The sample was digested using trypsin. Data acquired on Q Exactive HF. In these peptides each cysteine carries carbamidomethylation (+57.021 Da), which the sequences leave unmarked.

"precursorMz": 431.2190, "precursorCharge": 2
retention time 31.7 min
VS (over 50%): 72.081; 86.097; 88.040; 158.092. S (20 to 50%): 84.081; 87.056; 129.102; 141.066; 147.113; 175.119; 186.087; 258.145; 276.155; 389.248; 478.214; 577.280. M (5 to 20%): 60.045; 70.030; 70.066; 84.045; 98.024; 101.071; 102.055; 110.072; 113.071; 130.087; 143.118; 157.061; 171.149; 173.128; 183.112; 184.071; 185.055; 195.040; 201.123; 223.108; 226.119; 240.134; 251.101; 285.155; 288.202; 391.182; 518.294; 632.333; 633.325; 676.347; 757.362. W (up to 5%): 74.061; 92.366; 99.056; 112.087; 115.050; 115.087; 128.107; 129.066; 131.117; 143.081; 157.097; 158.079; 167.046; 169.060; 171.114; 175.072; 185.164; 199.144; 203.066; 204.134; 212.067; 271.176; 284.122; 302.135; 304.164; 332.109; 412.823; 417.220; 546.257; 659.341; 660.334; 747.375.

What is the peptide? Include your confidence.
NAVVSDEK - 99%

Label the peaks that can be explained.
| m/z | ion |
|---|---|
| 72.08 | V immonium |
| 158.09 | a2 |
| 88.04 | D immonium |
| 276.16 | y2 |
| 87.06 | a1 |
| 478.21 | y4 |
| 129.10 | y1-H2O |
| 186.09 | b2 |
| 577.28 | y5 |
| 84.08 | K-NH3 immonium |
| 258.15 | y2-H2O |
| 147.11 | y1 |
| 130.09 | y1-NH3 |
| 285.16 | b3 |
| 676.35 | y6 |
| 143.12 | int. AV-CO |
| 102.06 | E immonium |
| 185.06 | int. SD-H2O |
| 84.05 | E-H2O immonium |
| 171.15 | int. VV-CO |
| 60.05 | S immonium |
| 391.18 | y3 |
| 203.07 | int. SD |
| 284.12 | int. VSD-H2O |
| 302.14 | int. VSD |
| 169.06 | b2-NH3 |
| 175.07 | int. SD-CO |
| 332.11 | int. SDE |
| 199.14 | int. VV |
| 171.11 | int. AV |